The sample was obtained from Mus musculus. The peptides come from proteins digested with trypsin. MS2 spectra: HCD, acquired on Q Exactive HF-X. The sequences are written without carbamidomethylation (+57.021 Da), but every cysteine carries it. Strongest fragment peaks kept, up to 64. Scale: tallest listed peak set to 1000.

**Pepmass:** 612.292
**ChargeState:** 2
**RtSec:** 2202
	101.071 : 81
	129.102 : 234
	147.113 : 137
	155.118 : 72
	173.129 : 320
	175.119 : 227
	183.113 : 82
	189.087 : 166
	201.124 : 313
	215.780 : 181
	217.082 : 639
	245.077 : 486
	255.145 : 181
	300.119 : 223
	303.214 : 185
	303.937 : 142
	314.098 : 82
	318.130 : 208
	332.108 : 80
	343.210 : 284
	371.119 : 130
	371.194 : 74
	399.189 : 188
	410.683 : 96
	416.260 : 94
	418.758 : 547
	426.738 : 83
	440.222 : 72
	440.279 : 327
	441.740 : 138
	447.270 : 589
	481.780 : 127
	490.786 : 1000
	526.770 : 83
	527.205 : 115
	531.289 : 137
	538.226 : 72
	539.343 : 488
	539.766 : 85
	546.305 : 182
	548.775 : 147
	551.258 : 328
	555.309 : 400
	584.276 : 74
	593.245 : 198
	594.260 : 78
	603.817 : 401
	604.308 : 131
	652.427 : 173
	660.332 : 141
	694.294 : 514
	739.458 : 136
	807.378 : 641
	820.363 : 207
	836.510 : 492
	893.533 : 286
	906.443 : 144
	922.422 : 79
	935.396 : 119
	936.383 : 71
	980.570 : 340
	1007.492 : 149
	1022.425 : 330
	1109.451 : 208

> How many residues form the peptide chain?
The peptide is 11 residues long.

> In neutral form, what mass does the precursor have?
Subtract 1.00728 from the m/z and multiply the result by 2: 1222.569 Da.

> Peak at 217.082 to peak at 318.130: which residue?
It works out to 101.048, which fits threonine (T) (residue mass 101.048).

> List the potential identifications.
SETVLTCSNGR
Confidence: 99%

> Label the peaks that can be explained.
807.378 (y(7)); 217.082 (b(2)); 694.294 (y(6)); 175.119 (y(1)); 300.119 (b(3)-H2O); 318.130 (b(3)); 593.245 (y(5)); 399.189 (b(4)-H2O); 189.087 (a(2)); 1007.492 (y(9)); 906.443 (y(8))
Probable co-eluting peptide: LSSDCEDQIR, 2+, precursor 611.77. Ions: 201.124 (b(2)); 416.260 (y(3)); 531.289 (y(4)); 660.332 (y(5)); 820.363 (y(6)); 1022.425 (y(8)); 1109.451 (y(9))